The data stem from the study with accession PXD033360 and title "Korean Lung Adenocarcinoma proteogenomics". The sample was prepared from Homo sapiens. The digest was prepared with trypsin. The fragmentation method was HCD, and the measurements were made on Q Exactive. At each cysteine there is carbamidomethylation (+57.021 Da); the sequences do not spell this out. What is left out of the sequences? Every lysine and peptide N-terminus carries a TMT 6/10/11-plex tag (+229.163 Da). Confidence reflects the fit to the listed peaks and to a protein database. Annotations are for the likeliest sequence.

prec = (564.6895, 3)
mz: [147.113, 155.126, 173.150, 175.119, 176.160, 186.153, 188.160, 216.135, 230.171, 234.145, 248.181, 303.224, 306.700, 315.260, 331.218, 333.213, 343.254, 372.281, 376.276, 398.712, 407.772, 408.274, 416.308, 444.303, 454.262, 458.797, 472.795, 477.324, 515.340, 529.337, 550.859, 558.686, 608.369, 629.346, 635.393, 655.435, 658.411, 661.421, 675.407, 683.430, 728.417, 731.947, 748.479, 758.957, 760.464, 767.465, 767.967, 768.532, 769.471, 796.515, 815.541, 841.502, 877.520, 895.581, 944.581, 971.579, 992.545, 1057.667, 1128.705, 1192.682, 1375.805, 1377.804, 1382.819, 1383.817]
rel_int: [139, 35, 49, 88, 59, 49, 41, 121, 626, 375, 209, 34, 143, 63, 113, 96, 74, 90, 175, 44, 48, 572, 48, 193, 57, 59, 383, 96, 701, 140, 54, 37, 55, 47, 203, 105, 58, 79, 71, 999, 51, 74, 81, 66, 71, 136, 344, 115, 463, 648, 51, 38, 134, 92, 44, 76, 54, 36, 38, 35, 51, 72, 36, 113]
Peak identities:
ion	m/z
y1 +K	376.276
y2 +T	477.324
y4 +AS	635.393
y5 +L	748.479
y6 +E	877.520
y7 +D	992.545
y8^2+ +K	675.407
b1 +L	343.254
b3 +KD	815.541
b3^2+	408.274
b4 +E	944.581
b4^2+	472.795
b5 +L	1057.667
b5^2+	529.337
b6 +A	1128.705
b7^2+ +S	608.369
a1	315.260
precursor-18^3+	558.686
tag ion	230.171
Best match: LKDELASTK
How sure: secure
Competing matches: none close
Chemical formula: C67[13C]12H137N14[15N]3O22 | Theoretical neutral mass: 1691.0438 Da | Bonds covered: 8 of 8 | Species: Homo sapiens | Neutral mass: 1691.047 Da | Residues whose order the peaks leave open: none